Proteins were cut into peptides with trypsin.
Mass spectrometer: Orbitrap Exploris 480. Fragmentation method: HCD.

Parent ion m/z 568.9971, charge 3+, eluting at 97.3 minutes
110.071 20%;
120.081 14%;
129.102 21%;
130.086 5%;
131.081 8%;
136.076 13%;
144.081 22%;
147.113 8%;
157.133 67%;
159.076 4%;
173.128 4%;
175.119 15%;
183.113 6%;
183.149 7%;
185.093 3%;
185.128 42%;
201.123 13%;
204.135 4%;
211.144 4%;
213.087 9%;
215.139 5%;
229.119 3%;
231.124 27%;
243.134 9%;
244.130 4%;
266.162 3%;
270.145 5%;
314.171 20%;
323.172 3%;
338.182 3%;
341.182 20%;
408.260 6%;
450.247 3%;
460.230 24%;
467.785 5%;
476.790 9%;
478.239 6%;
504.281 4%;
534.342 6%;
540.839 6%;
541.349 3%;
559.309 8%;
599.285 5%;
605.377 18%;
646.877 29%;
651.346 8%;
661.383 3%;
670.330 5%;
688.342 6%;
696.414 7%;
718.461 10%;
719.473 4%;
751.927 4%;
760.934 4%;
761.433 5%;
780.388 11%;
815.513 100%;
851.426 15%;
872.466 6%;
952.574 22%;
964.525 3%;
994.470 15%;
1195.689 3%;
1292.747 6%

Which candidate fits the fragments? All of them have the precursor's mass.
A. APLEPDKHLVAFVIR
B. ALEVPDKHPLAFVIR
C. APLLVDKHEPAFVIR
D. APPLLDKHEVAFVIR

Option: B; peptide: ALEVPDKHPLAFVIR. b and y ions with a match: 3 for A, 16 for B, 3 for C and 3 for D.

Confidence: 0.99
Ion assignments:
m/z 175.119: y1
m/z 534.342: y4
m/z 605.377: y5
m/z 718.461: y6
m/z 815.513: y7
m/z 408.260: y7^2
m/z 952.574: y8
m/z 476.790: y8^2
m/z 540.839: y9^2
m/z 1195.689: y10
m/z 1292.747: y11
m/z 646.877: y11^2
m/z 696.414: y12^2
m/z 760.934: y13^2
m/z 185.128: b2
m/z 314.171: b3
m/z 751.927: y13-18^2
m/z 872.466: b8-18
m/z 651.346: b12-17^2
m/z 157.133: a2
m/z 183.149: int PL-28
m/z 185.093: int PD-28
m/z 201.123: int EV-28
m/z 211.144: int PL
m/z 213.087: int PD
m/z 215.139: int LE-28
m/z 229.119: int EV
m/z 243.134: int LE
m/z 244.130: int DK
m/z 266.162: int KH
m/z 341.182: int PDK
m/z 478.239: int PDKH
m/z 110.071: imm. H
m/z 120.081: imm. F
m/z 761.433: y13^2 M+1